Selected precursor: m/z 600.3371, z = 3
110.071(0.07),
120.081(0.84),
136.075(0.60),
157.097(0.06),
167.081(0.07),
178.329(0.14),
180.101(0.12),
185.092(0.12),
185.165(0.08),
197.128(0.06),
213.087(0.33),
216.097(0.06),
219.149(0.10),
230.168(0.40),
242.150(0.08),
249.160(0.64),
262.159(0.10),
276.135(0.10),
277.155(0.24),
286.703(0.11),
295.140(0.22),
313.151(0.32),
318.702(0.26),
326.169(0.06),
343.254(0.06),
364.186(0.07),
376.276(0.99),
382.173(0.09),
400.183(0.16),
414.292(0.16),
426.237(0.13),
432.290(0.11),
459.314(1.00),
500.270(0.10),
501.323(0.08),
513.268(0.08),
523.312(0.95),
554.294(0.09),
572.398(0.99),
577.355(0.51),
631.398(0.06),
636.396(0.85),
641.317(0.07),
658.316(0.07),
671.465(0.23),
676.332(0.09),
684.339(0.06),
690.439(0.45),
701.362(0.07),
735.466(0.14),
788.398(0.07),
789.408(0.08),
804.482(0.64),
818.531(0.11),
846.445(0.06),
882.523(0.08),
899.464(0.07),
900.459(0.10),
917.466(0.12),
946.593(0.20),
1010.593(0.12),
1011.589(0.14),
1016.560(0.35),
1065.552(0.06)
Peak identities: imm F at 120.081, imm Y at 136.075, internal SP-28 at 157.097, internal SP-18 at 167.081, internal SP at 185.092, internal SQ at 216.097, cleaved tag at 230.168, internal QI at 242.150, a2 at 249.160, y2^2 at 262.159, internal GAF at 276.135, b2 at 277.155, y3-64^2 at 286.703, internal PSQ-18 at 295.140, internal PSQ at 313.151, y3^2 at 318.702, b3 at 364.186, y1 at 376.276, internal SPSQ at 400.183, internal PSQI at 426.237, y2-64 at 459.314, y2 at 523.312, internal PSQIGA at 554.294, y3-64 at 572.398, y3 at 636.396, b6-18 at 658.316, y4-64 at 671.465, b6 at 676.332, y4 at 735.466, b7 at 789.408, y5-64 at 818.531, b8 at 846.445, y5 at 882.523, b9-18 at 899.464, b9 at 917.466, y7-64 at 946.593, y7 at 1010.593, y7 isotope at 1011.589
Rank 1: LYSPSQIGAFVLM[Oxidation]K[TMT6plex]
Assignment confidence: 99%
Chemical formula: C81[13C]4H136N17[15N]O22S; Precursor mass error: -0.4 ppm; Explained intensity: 73%; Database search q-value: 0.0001; Taxon: Homo sapiens; Observed mass: 1797.989 Da; Order taken from the database: L1-Y2, P4-Q6

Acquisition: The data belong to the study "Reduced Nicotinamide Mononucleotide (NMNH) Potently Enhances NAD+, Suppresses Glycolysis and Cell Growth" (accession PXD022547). The sample under study is from Homo sapiens. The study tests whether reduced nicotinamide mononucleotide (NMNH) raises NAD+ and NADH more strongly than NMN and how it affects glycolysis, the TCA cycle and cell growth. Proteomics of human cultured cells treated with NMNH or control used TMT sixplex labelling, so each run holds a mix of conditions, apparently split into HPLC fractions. Experimental condition: material: cultured cells. Digest: trypsin. Mass spectrometer: Orbitrap Fusion Lumos. Fragmentation method: HCD.